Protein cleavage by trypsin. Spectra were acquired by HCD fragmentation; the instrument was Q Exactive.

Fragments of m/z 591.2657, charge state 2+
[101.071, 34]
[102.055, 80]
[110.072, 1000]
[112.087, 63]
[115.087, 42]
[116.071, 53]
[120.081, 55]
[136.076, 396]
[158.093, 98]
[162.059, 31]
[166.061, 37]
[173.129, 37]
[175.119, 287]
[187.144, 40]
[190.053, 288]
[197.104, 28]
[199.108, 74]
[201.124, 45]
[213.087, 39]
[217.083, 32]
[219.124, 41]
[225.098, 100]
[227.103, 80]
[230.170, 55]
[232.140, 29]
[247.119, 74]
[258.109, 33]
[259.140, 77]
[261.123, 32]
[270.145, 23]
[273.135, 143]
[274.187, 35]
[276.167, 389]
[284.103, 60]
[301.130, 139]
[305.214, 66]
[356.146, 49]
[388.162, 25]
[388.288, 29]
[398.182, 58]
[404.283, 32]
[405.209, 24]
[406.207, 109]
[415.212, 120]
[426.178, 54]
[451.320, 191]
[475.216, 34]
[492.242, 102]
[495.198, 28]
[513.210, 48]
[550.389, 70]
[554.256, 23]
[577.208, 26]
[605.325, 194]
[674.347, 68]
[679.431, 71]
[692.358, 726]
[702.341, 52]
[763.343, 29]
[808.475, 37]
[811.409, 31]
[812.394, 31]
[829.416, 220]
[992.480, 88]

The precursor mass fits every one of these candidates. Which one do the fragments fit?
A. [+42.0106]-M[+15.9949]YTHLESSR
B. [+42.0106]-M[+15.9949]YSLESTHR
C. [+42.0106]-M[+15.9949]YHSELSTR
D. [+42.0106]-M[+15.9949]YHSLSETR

It is D, [+42.0106]-M[+15.9949]YHSLSETR. b and y ions matched to peaks: 5 for A, 5 for B, 9 for C and 11 for D.

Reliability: confident
Assignments: Imm-E 102.055 | Imm-H 110.072 | Imm-R-NH3 112.087 | Imm-Y 136.076 | y1-NH3+ 158.093 | a1+ 162.059 | int(SL-CO) 173.129 | y1+ 175.119 | b1+ 190.053 | int(HS-CO) 197.104 | int(SL) 201.124 | int(SE) 217.083 | int(HS) 225.098 | y2-NH3+ 259.140 | int(YH-CO) 273.135 | y2+ 276.167 | int(YH) 301.130 | int(YHS) 388.162 | y3+ 405.209 | y7-H2O++ 406.207 | y7++ 415.212 | b3-CH4SO+ 426.178 | y4-NH3+ 475.216 | y4+ 492.242 | b4-CH4SO+ 513.210 | b4+ 577.208 | y5+ 605.325 | y6-H2O+ 674.347 | y6+ 692.358 | y7-H2O+ 811.409 | y7-NH3+ 812.394 | y7+ 829.416 | y8+ 992.480